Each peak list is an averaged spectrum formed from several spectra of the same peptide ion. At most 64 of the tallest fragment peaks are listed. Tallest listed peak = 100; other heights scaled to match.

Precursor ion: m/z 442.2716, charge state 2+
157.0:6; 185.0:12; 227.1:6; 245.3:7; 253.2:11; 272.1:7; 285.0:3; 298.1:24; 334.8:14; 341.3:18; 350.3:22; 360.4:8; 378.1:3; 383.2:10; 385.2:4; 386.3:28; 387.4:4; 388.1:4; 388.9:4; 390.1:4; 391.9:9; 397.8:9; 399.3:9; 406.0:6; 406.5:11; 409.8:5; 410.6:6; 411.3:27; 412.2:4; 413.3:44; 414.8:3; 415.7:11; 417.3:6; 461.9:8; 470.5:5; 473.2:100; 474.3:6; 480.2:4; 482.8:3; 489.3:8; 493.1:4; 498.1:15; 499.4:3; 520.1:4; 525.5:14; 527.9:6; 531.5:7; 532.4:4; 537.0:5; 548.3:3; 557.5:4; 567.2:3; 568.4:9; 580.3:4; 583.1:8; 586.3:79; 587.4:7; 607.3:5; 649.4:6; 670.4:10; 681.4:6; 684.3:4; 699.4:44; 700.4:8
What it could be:
1. ALILSPNR (99%)
PTMs: none
Theoretical neutral mass: 882.5287 Da
Intensity explained: 52%
Source protein: ATP-dependent RNA helicase dbp10 (dbp10, Q09719)
Taxon: Schizosaccharomyces pombe
Order not fixed by the main ion series: A1-L2, P6-R8
Matched peaks: 386.3 [y3]; 473.2 [y4]; 586.3 [y5]; 699.4 [y6]; 350.3 [y6^2]; 185.0 [b2]; 298.1 [b3]; 411.3 [b4]; 498.1 [b5]; 272.1 [y2-NH3]; 480.2 [b5-H2O]; 387.4 [y3+i]; 412.2 [b4+i]; 474.3 [y4+i]; 587.4 [y5+i]; 700.4 [y6+i]

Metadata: Derived from Schizosaccharomyces pombe. How were the ions fragmented? By CID. Fragment m/z values are accurate only to about 0.5.